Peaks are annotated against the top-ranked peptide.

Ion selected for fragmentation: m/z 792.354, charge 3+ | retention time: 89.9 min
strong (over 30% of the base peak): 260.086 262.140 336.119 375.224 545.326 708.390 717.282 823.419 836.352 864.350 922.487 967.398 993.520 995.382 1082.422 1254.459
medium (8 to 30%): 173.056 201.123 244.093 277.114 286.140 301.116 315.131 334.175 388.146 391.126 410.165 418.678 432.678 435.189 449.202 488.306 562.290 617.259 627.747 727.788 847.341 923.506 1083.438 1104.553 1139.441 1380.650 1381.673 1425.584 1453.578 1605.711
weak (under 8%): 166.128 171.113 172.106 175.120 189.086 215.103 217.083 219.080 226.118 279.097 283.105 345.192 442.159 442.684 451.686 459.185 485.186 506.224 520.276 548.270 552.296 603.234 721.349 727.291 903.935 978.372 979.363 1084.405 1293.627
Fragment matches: 262.14 = y2 +DK, 375.22 = y3 +I, 488.31 = y4 +L, 545.33 = y5 +G, 708.39 = y6 +Y, 823.42 = y7 +D, 922.49 = y8 +V, 993.52 = y9 +A, 1293.63 = y12 +GDQ, 1380.65 = y13 +S, 217.08 = b2 +DT, 603.23 = b5 +DRD, 717.28 = b6 +N, 864.35 = b7 +F, 432.68 = b7^2, 995.38 = b8 +M, 1082.42 = b9 +S, 1139.44 = b10 +G, 1254.46 = b11 +D, 627.75 = b11^2, 1453.58 = b13 +QA, 727.29 = b13^2, 1104.55 = y10-NH3, 552.30 = y10-H2O^2, 978.37 = b8-NH3, 189.09 = a2, 836.35 = a7, 967.40 = a8, 171.11 = int AV, 173.06 = int GD, 215.10 = int VD, 219.08 = int MS, 244.09 = int DQ, 260.09 = int SGD, 279.10 = int DY, 286.14 = int AVD, 301.12 = int GDQ, 315.13 = int DQA, 334.18 = int YGL, 336.12 = int DYG, 388.15 = int SGDQ, 391.13 = int MSGD, 435.19 = int VDYG, 449.20 = int AVDY, 727.79 = b13^2+i
Rank 1: DTDRDNFMSGDQAVDYGLIDK (confidence 0.99)
Modified residues: none; Formula: C99H151N27O39S; Monoisotopic mass: 2374.0383 Da; Intensity explained: 80%; Cleavages seen: 16 of 20; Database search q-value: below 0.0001; Source protein: ATP-dependent Clp protease proteolytic subunit (clpP, Q1LM62); Residues: 190-210; Protein's organism: Cupriavidus metallidurans; Measured neutral mass: 2374.040 Da; Residues the ladder does not order: D1-T2, D3-D5, D20-K21

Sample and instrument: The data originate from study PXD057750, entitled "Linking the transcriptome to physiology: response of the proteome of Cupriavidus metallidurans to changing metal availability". Sample organism: Cupriavidus metallidurans CH34. The sample: medium: Tris-buffered mineral salt medium with sodium gluconate. The enzyme used for digestion was trypsin. Spectra were acquired by HCD fragmentation; the instrument was Orbitrap Exploris 480.